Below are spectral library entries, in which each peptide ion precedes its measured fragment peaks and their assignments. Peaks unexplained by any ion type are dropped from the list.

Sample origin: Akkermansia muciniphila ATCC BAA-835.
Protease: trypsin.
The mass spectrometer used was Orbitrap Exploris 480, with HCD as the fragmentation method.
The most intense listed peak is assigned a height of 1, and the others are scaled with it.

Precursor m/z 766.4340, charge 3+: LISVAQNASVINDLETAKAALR
```
159.113 (0.25) "int SV-CO"
175.119 (0.13) "y1"
186.087 (0.07) "int NA"
187.108 (0.21) "int SV"
199.180 (1.00) "a2"
200.103 (0.16) "int AQ"
227.175 (0.51) "b2"
258.145 (0.14) "int SVA"
296.197 (0.37) "b3-H2O"
314.145 (0.13) "int AQN"
314.207 (0.31) "b3"
359.239 (0.09) "y3"
371.229 (0.13) "int ISVA"
385.183 (0.07) "int AQNA"
395.265 (0.21) "b4-H2O"
430.278 (0.18) "y4"
486.794 (0.07) "y9++"
558.372 (0.10) "y5"
601.328 (0.15) "y11++"
629.414 (0.10) "y6"
657.872 (0.29) "y12++"
707.406 (0.13) "y13++"
730.458 (0.22) "y7"
750.924 (0.42) "y14++"
786.440 (0.33) "y15++"
834.947 (0.09) "y16-NH3++"
843.464 (0.51) "y16++"
859.498 (0.29) "y8"
898.492 (0.11) "y17-H2O++"
898.982 (0.39) "y17-NH3++"
907.491 (0.25) "y17++"
907.993 (0.32) "y17++ isotope"
925.492 (0.09) "b18-H2O++"
943.010 (0.62) "y18++"
972.585 (0.21) "y9"
992.547 (0.11) "y19++"
1027.546 (0.14) "y20-NH3++"
1036.065 (0.53) "y20++"
1087.608 (0.21) "y10"
1201.652 (0.58) "y11"
1314.736 (0.50) "y12"
1413.797 (0.12) "y13"
1500.840 (0.17) "y14"
1571.885 (0.07) "y15"
```
Confidence: 0.99

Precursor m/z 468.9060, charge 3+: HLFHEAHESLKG
```
102.055 (0.10) "immonium E"
110.071 (1.00) "immonium H"
187.108 (0.08) "y2-NH3"
204.134 (0.23) "y2"
209.104 (0.05) "int AH"
223.155 (0.33) "a2"
242.187 (0.05) "int LK"
251.149 (0.34) "b2"
267.110 (0.07) "int HE"
268.143 (0.08) "b4++"
285.134 (0.10) "int FH"
332.663 (0.13) "b5++"
335.682 (0.07) "y6++"
338.146 (0.05) "int HEA"
368.183 (0.06) "b6++"
380.209 (0.12) "b3-H2O"
398.220 (0.13) "b3"
404.253 (0.06) "y4"
414.177 (0.05) "int FHE"
425.180 (0.05) "int AHES"
436.711 (0.16) "b7++"
463.232 (0.08) "prec-NH3+++"
501.231 (0.33) "b8++"
504.246 (0.15) "y9++"
507.280 (0.05) "a4"
533.292 (0.09) "y5"
535.282 (0.09) "b4"
535.743 (0.44) "b9-H2O++"
544.747 (0.44) "b9++"
577.782 (0.10) "y10++"
578.285 (0.11) "y10++ isotope"
592.285 (0.07) "b10-H2O++"
601.293 (0.05) "b10++"
634.323 (0.05) "y11++"
634.826 (0.05) "y11++ isotope"
664.318 (0.10) "b5"
670.354 (0.09) "y6"
735.356 (0.18) "b6"
741.391 (0.06) "y7"
870.436 (0.08) "y8"
```
Confidence: 0.99